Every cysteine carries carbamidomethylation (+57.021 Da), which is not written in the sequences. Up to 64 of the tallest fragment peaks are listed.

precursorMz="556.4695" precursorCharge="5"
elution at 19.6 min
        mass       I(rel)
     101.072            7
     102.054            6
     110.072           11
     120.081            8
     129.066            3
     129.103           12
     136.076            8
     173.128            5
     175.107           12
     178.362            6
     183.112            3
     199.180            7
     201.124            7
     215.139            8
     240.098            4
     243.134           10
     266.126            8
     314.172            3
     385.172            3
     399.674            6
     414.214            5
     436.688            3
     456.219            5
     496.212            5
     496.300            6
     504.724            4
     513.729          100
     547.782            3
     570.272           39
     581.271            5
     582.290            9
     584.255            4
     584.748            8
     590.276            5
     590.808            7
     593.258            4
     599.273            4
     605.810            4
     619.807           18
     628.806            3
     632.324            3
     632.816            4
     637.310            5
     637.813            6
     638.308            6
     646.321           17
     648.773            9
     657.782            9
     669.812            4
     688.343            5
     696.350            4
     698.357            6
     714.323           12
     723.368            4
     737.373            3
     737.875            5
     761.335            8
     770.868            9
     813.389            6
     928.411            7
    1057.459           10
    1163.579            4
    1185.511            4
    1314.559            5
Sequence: HQHGSHGGLDIVIIEQEDDSDRHLA 99%
Theoretical neutral mass: 2777.3117 Da | Matched intensity: 60% | Backbone bonds with an ion: 14 of 24 | Protein: Semenogelin-1 (SEMG1, P04279) | Protein positions: 426-450 | Organism: Homo sapiens | Precursor neutral mass: 2777.311 Da | Peptide ends: one end was not made by the enzyme
Peaks accounted for: y4 (496.300); y6 (698.357); y7 (813.389); y8 (928.411); y9 (1057.459); y10 (1185.511); y10++ (593.258); y11 (1314.559); y11++ (657.782); y12++ (714.323); y13++ (770.868); b2 (266.126); b8++ (399.674); b9++ (456.219); b10++ (513.729); b11++ (570.272); b12++ (619.807); y10-H2O++ (584.255); y10-NH3++ (584.748); y11-H2O++ (648.773); b3-H2O (385.172); b10-H2O++ (504.724); int(IE-CO) (215.139); int(IE) (243.134); imm. Q (101.072); imm. E (102.054); imm. H (110.072)

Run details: The sample derives from Homo sapiens. Recorded for this sample: material: sperm; extract: acid-extracted protamines, gel bands of protamine 1 and 2. Cleaved with trypsin. Run on Orbitrap Fusion Lumos.